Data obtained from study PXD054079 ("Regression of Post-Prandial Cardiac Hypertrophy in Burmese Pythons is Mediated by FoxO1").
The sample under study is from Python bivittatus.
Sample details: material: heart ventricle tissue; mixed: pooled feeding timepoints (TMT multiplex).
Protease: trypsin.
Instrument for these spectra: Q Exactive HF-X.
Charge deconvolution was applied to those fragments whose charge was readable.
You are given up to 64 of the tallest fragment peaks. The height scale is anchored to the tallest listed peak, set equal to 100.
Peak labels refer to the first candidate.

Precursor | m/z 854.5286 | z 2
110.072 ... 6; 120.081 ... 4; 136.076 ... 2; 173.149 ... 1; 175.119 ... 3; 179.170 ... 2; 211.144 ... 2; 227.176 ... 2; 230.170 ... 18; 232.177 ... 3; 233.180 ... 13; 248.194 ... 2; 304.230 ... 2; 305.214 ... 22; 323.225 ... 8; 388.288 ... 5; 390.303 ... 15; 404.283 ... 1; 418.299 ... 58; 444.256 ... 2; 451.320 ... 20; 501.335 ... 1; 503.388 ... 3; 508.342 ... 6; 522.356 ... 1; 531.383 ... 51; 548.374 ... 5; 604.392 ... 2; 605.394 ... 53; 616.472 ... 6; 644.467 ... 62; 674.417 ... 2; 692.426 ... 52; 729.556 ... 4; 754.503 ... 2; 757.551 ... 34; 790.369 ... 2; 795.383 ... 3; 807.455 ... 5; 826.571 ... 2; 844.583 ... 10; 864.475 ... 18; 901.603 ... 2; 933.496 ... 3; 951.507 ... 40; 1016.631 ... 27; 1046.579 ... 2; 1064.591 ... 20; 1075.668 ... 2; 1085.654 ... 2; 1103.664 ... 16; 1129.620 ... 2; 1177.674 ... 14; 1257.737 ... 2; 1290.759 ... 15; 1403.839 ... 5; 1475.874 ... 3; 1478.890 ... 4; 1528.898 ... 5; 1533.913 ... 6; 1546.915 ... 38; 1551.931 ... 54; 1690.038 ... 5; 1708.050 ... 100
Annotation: 451.320 -> y1; 508.342 -> y2; 605.394 -> y3; 692.426 -> y4; 807.455 -> y5; 864.475 -> y6; 951.507 -> y7; 1064.591 -> y8; 1177.674 -> y9; 1290.759 -> y10; 418.299 -> b1; 531.383 -> b2; 644.467 -> b3; 757.551 -> b4; 844.583 -> b5; 901.603 -> b6; 1016.631 -> b7; 1103.664 -> b8; 1257.737 -> b10; 674.417 -> y4-H2O; 933.496 -> y7-H2O; 1046.579 -> y8-H2O; 826.571 -> b5-H2O; 1085.654 -> b8-H2O; 390.303 -> a1; 503.388 -> a2; 616.472 -> a3; 729.556 -> a4; 1075.668 -> a8; 1708.050 -> precursor; 227.176 -> internal-LL; 305.214 -> cleaved tag
Plausible peptides:
1. [+304.2071]-LLLISGDSPGK[+304.2071] - 0.99
Elemental formula: C65[13C]14H136N14[15N]4O22 | Precursor error: -0.1 ppm | Bonds covered: 10 of 10 | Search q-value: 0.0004 | Species: Python bivittatus | Observed mass: 1707.043 Da | Residues the ladder does not order: none